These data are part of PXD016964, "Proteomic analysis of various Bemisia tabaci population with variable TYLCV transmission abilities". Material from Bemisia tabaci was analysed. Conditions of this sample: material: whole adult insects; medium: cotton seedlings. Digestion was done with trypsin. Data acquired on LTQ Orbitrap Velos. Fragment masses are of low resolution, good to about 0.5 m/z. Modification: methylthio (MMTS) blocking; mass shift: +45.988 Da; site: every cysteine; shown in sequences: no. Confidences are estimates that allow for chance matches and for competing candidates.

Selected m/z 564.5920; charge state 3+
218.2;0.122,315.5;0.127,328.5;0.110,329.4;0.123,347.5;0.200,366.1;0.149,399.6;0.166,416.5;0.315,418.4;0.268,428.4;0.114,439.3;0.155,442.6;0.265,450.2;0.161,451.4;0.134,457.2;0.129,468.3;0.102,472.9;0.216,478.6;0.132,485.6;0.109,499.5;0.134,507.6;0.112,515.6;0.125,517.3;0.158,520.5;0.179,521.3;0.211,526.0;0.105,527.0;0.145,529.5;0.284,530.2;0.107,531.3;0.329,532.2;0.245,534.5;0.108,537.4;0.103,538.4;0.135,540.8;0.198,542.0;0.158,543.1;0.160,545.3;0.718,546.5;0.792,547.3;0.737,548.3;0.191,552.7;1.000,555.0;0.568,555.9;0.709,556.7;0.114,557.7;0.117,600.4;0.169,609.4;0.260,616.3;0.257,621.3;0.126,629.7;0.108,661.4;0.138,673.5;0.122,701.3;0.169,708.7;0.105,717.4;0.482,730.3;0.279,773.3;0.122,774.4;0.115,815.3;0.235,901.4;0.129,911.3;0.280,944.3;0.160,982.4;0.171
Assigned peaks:
mz,ion
218.2,y2
416.5,y4
545.3,y5
616.3,y6
730.3,y7
609.4,y11^2
717.4,y13^2
457.2,b4-H2O
Candidate peptides:
#1 EESEKTEENAETPAK [99%]
Modified residues: none
Chemical formula: C68H110N18O32
Monoisotopic mass: 1690.7534 Da
Precursor error: +0.5 ppm
Intensity explained: 18%
Cleavages seen: 7 of 14
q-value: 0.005